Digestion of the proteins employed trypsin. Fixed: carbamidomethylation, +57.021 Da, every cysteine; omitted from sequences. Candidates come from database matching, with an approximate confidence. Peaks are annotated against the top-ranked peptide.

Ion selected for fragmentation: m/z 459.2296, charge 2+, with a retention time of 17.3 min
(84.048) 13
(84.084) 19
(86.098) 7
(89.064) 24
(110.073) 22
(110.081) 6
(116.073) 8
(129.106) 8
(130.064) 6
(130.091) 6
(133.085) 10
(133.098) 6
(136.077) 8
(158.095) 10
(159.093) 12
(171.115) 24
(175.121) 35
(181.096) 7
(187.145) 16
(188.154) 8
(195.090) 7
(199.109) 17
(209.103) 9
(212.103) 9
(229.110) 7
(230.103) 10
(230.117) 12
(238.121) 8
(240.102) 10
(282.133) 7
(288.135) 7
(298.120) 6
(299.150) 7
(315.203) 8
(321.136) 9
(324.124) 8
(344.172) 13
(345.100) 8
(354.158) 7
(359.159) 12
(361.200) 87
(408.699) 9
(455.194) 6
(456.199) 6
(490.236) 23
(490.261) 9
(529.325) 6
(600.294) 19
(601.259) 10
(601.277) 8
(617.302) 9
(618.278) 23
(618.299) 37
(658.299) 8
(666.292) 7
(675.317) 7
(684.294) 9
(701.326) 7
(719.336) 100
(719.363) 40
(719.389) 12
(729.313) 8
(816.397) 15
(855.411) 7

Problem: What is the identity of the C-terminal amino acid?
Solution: That is arginine (R).

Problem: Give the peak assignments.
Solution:
y_1-NH3	158.095
immonium W	159.093
a_2	171.115
y_1	175.121
b_2-H2O	181.096
b_2	199.109
y_2-NH3	344.172
y_2	361.200
y_6++	408.699
y_3	490.236
y_4-H2O	600.294
y_4-NH3	601.277
y_4	618.299
y_5-H2O	701.326
y_5	719.336
y_6	816.397

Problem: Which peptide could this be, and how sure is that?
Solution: TPTQEWR
Confidence: 0.99

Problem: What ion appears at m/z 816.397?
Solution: At m/z 816.397 the ion is y_6, which denotes the last 6 residues (PTQEWR), charge 1+.

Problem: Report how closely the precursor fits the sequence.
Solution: The computed m/z is 459.2274; the error is therefore +4.8 ppm.